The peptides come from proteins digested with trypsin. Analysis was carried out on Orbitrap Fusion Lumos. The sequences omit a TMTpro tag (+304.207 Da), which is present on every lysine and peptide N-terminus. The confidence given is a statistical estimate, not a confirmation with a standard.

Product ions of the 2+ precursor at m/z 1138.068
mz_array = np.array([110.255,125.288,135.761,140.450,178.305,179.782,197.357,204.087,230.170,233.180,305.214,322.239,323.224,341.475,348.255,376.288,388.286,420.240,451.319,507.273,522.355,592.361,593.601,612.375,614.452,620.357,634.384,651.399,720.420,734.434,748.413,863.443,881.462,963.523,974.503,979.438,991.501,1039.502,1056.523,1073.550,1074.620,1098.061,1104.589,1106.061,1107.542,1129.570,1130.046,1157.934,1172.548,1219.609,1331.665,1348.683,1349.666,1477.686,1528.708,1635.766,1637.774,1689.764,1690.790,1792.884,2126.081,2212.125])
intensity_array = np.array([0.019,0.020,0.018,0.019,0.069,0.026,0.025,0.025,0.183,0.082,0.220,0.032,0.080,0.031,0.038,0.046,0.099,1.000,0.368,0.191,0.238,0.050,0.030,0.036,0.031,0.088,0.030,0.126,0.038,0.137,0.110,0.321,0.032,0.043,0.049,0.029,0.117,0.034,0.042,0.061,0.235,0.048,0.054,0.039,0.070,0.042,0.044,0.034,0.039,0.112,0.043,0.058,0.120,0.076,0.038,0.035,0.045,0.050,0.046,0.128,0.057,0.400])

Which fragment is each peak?
420.24: b(1), 451.32: y(1), 863.44: b(5), 522.36: y(2), 305.21: whole tag, 507.27: b(2), 734.43: y(4)-CH4SO, 651.40: y(3), 991.50: b(6), 1219.61: b(8), 748.41: b(4), 620.36: b(3), 1477.69: b(10), 1107.54: y(7)-CH4SO, 1348.68: y(9)-CH4SO, 1104.59: b(7), 592.36: a(3), 1637.77: y(11)-H2O, 1056.52: y(6), 1106.06: prec-CH4SO²⁺, 720.42: a(4), 1039.50: y(6)-NH3

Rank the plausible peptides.
N[Deamidated]SLQDQLDEEM[Oxidation]EAK (confidence 0.99)

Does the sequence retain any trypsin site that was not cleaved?
The peptide contains none.

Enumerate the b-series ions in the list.
b1, b2, b3, b4, b5, b6, b7, b8 and b10.

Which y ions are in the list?
y1, y2, y3 and y6.